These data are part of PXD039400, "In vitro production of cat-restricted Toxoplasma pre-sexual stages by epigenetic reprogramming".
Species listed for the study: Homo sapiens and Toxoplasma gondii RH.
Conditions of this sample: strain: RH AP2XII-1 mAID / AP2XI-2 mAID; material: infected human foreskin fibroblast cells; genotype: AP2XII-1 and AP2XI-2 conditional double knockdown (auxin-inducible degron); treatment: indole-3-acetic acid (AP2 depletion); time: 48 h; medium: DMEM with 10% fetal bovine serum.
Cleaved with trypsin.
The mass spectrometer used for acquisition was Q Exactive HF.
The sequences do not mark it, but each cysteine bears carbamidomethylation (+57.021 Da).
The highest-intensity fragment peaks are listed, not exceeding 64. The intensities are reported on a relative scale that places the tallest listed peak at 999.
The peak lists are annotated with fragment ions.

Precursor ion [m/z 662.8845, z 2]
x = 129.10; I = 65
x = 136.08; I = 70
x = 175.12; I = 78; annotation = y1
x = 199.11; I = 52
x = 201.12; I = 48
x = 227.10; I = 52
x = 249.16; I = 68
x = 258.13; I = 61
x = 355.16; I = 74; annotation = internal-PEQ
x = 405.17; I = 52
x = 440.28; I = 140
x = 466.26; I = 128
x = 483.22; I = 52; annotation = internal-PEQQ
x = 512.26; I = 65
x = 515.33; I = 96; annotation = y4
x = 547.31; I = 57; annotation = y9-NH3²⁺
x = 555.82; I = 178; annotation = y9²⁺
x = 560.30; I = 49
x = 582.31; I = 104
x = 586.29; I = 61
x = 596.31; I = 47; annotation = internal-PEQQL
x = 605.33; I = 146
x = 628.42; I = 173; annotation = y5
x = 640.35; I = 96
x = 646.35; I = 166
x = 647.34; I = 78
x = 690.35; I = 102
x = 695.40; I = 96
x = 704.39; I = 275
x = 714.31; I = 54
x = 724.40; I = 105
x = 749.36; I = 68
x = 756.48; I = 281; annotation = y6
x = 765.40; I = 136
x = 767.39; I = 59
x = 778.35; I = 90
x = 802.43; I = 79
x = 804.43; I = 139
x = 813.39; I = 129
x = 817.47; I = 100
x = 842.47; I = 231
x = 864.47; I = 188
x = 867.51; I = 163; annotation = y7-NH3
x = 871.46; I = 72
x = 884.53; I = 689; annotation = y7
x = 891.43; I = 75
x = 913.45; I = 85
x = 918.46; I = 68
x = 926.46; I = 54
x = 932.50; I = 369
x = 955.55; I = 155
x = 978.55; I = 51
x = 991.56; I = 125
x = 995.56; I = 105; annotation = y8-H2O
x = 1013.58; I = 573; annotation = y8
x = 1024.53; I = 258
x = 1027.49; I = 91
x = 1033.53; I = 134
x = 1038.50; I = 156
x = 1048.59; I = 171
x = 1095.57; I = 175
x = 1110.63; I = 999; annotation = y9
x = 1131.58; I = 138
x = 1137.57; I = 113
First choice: LTPEQQLQIVR
Reliability: confident, 99%
Chemical formula: C58H101N17O18
Error: +2.6 ppm
Cleavages seen: 7 of 10
From protein: Putative transmembrane protein (BN1205_035155, V4ZEE2)
Neutral mass: 1323.754 Da
Order not fixed by the main ion series: L1-T2, Q8-V10